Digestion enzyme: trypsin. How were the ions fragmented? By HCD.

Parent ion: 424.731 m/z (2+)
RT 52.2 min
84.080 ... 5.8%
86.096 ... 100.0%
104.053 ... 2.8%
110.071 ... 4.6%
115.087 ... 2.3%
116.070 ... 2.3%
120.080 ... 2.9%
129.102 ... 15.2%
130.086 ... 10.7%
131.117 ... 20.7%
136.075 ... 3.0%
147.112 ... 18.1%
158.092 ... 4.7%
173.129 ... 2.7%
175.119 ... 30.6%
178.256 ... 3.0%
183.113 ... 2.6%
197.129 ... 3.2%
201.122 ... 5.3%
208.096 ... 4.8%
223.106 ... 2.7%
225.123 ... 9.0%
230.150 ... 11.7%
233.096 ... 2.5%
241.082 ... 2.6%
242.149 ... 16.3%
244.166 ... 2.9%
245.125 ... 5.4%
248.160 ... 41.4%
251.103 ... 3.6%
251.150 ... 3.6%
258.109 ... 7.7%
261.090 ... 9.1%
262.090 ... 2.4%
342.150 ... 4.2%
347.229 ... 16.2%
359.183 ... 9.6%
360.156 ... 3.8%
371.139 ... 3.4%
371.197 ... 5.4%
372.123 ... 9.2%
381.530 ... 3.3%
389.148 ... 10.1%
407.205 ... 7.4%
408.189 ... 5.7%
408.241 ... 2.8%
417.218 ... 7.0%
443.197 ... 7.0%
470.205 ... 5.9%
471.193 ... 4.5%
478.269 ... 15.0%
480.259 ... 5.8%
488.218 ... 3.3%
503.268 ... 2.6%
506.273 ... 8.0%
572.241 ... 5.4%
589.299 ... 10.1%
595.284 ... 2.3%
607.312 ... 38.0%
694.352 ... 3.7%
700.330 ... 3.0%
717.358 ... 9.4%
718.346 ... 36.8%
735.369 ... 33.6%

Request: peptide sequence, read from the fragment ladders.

The precursor is at m/z 424.731, its charge is 2+, and its neutral mass is 847.447 Da.

y ions, from the C-terminus, starting at water plus a proton (19.018):
y1 147.112: +128.094 = K
y2 248.160: +101.048 = T
y3 347.229: +99.069 = V
y4 478.269: +131.040 = M
y5 607.312: +129.043 = E
y6 735.369: +128.057 = Q
The last y ion falls 113.09 short of MH+, which corresponds to L/I

The matched peptide is IQEMVTK, calculated mass 847.447 Da. Note that the steps do not separate L from I.

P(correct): 99%
Assignments:
- 84.080: imm K-NH3
- 86.096: imm L/I
- 104.053: imm M
- 129.102: y_1-H2O+
- 130.086: y_1-NH3+
- 147.112: y_1+
- 173.129: internal VT-CO
- 183.113: internal VT-H2O
- 201.122: internal VT
- 225.123: b_2-NH3+
- 230.150: y_2-H2O+
- 233.096: internal EM-CO
- 242.149: b_2+
- 248.160: y_2+
- 258.109: internal QE
- 261.090: internal EM
- 342.150: internal EMV-H2O
- 347.229: y_3+
- 359.183: y_6-H2O++
- 360.156: internal EMV
- 371.139: internal QEM-H2O
- 389.148: internal QEM
- 478.269: y_4+
- 488.218: internal QEMV
- 589.299: y_5-H2O+
- 607.312: y_5+
- 717.358: y_6-H2O+
- 718.346: y_6-NH3+
- 735.369: y_6+